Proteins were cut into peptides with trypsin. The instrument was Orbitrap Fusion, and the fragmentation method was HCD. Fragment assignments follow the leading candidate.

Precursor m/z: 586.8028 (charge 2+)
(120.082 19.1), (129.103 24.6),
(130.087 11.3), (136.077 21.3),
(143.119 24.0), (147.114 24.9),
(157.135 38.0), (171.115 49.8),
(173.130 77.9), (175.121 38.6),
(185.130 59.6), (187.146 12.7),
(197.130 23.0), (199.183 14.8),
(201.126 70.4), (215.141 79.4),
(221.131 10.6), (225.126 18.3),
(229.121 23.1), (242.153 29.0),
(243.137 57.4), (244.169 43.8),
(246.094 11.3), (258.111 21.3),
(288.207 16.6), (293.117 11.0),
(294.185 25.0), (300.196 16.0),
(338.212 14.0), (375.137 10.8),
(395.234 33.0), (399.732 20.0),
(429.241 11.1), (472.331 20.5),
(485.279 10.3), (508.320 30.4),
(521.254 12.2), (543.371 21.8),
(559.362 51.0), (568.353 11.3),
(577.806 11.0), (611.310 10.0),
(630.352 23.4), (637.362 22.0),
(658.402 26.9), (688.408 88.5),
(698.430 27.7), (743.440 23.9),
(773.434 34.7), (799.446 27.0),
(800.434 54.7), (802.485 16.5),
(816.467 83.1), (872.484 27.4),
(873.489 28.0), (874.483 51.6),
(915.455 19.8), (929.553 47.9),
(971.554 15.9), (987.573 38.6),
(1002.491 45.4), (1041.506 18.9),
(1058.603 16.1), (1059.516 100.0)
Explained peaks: 147.114: y(1); 294.185: y(2); 395.234: y(3); 508.320: y(4); 637.362: y(5); 800.434: y(6); 915.455: y(7); 1002.491: y(8); 1059.516: y(9); 171.115: b(2); 129.103: y(1)-H2O; 130.087: y(1)-NH3; 1041.506: y(9)-H2O; 521.254: y(9)-H2O 2+; 143.119: a(2); 120.082: immonium F; 136.077: immonium Y
Match: LGSDYELTFK
Match confidence: 99%
Molecular formula: C54H81N11O18
Calculated mass: 1171.5761 Da
Mass error: +12.7 ppm
Share of listed intensity explained: 27%
Bonds covered: 9 of 9
Observed mass: 1171.591 Da
Stretches of unproven order: none